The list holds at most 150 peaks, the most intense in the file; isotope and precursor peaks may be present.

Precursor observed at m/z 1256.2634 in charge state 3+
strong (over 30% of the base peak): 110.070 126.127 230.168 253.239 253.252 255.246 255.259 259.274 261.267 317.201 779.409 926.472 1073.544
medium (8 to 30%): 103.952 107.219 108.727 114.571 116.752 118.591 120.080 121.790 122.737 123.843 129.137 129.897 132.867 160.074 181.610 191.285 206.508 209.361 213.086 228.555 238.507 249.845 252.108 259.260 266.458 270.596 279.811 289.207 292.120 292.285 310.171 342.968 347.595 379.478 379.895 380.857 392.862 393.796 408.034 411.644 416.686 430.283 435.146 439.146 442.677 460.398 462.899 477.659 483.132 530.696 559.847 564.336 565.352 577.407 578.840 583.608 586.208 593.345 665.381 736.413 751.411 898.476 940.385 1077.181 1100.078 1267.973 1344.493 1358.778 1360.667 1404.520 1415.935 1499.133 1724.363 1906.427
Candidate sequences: {"(tmt)-SIYGEFFPDENFNVNHYGPGWLSMATMGK(tmt)": "good"}
Modifications: a TMT 6/10/11-plex tag on the N-terminus and a TMT 6/10/11-plex tag on K29
Matched intensity: 38%
Cleavages seen: 9 of 28
Protein: Peptidyl-prolyl cis-trans isomerase (MGAL_10B044806, A0A8B6FTW5)
Taxon: Mytilus galloprovincialis
Neutral mass: 3765.768 Da
Residues the ladder does not order: G4-E5, P8-M24, M27-K29
Fragment ions:
immonium H 110.070
immonium F 120.080
reporter 126.127
reporter 129.137
whole tag 230.168
a_1 289.207
b_1 317.201
b_2 430.283
y_3 564.336
a_3 565.352
b_3 593.345
y_4 665.381
y_5 736.413
a_5 751.411
b_5 779.409
a_6 898.476
b_6 926.472
b_7 1073.544

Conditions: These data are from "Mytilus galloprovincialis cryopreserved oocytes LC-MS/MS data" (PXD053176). The biological source of the sample is Mytilus galloprovincialis. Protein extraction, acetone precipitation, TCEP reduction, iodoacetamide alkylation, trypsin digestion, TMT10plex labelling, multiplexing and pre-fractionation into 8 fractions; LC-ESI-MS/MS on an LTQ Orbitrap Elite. Recorded for this sample: material: oocytes; multiplexed conditions: seawater control, DMSO 1.5 M, ethylene glycol 1.5 M, each cryoprotectant with flash freezing or monitored slow freezing; fraction: 7. For digestion, trypsin was used. Recorded on LTQ Orbitrap Elite.